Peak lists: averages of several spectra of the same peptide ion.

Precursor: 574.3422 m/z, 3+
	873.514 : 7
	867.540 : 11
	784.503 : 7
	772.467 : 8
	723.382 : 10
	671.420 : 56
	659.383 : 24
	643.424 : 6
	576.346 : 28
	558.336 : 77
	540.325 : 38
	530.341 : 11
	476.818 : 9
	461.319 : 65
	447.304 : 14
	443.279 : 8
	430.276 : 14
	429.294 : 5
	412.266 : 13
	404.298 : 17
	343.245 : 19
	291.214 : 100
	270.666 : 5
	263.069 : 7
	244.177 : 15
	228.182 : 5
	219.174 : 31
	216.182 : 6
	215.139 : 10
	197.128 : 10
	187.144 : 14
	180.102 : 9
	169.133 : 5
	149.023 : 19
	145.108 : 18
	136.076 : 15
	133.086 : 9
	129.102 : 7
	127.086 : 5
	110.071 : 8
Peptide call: (itraq4)-VVSQLLTLM(ox)DGLK(itraq4)
Reliability: low
Next best: (itraq4)-VVSQLLTLM(ox)DGIK(itraq4) [low]
Peak assignments (first sequence): 145.108 is tag ion; 187.144 is internal LT-CO; 197.128 is internal LT-H2O; 215.139 is internal LT; 216.182 is a1; 244.177 is b1; 263.069 is internal M(ox)D; 291.214 is y1; 343.245 is b2; 404.298 is y2; 412.266 is b3-H2O; 430.276 is b3; 461.319 is y3; 530.341 is a4; 540.325 is b4-H2O; 558.336 is b4; 576.346 is y4; 643.424 is a5; 659.383 is y5-CH4SO; 671.420 is b5; 723.382 is y5; 772.467 is y6-CH4SO; 784.503 is b6; 867.540 is b7-H2O; 873.514 is y7-CH4SO

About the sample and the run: Biological source: Plasmodium falciparum. The peptide ions were fragmented by HCD.